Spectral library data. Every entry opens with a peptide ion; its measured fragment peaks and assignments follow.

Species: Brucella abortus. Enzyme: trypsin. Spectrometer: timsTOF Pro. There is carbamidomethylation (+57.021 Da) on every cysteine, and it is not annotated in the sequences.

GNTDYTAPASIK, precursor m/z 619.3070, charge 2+
212.069 7
227.115 8
273.112 14
273.120 5 b3
281.088 7
281.123 6
283.144 5
304.130 6
309.157 8
313.119 12
339.157 9
341.218 8
347.230 5 y3
351.195 5
353.111 12
373.052 3
380.185 7
388.143 5 b4
416.147 3
429.208 8
433.170 7
443.187 5
445.180 4
463.183 6
470.200 5
471.151 10
478.172 9
488.180 11
489.165 11
489.254 7
497.312 5 y5-H2O
499.178 5
506.186 5
508.169 4
515.318 58 y5
516.215 5
523.284 8
524.454 2
524.784 5
534.236 8
534.775 7
536.218 4
541.298 4
542.197 2
542.743 2
544.209 2
559.782 9
560.191 5
569.350 7
571.230 4
573.230 4
579.236 3
584.270 5
586.354 44 y6
587.279 7
587.789 5
589.045 3
591.488 2
598.228 5
599.204 7
600.189 5
602.286 8
613.268 2
630.246 3
634.242 12 b6-H2O
635.225 3 b6-NH3
639.387 3
652.252 5 b6
660.252 4
662.239 4
669.406 3
678.277 4
687.402 100 y7
688.265 4
688.294 4
705.289 4 b7-H2O
706.265 6 b7-NH3
723.293 8 b7
726.269 6
749.357 4
832.461 3 y8-H2O
833.430 5
833.466 5
850.465 93 y8
850.492 8
858.443 5
952.482 1
961.398 7 b10-NH3
965.494 27 y9
1066.600 3
1067.536 3
1068.618 2
1219.588 40
How sure: 99%

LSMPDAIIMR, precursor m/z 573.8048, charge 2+
239.180 2
263.088 3
288.146 3
314.153 1 b3-H2O
338.210 1
340.207 3
342.557 2
344.130 3 internal MPD
369.205 2
369.217 3
370.173 2
379.222 2
400.139 3
409.048 1
413.151 2
416.137 2
416.157 2
416.241 2
419.245 3 y3
425.316 2
427.190 3
444.255 1
453.693 3
466.211 2
466.228 2
470.189 2
475.254 2
484.199 1
529.066 3
530.251 2
532.325 2 y4
534.273 3
544.249 2 b5
565.275 2
566.305 9
570.292 2
575.807 4
594.261 4
597.272 2 b6-H2O
599.836 1
601.229 3
603.365 14 y5
603.386 4
612.292 2
615.356 2
622.360 2
641.330 1 internal PDAIIM
641.346 1
642.016 2
645.274 2
664.331 2
666.410 1
673.398 2
675.343 2
680.320 2
691.345 4
699.318 2
707.356 2
718.393 16 y6
720.413 1
732.423 2
738.349 2
746.331 1
750.377 2
750.446 1
753.442 2
755.447 2
768.359 1
769.422 1
788.394 1
790.405 3
796.400 1
805.489 1
807.441 5
815.203 1
815.375 2
815.442 100 y7
817.502 2
817.818 1
821.872 1
828.349 2
886.450 2
908.466 2
920.490 1
928.459 1 y8-H2O
936.529 2
937.475 1
946.476 3
946.490 18 y8
946.507 3
1015.490 1 y9-H2O
1033.498 1
1033.525 3 y9
1034.509 6
1043.511 1
How sure: 99%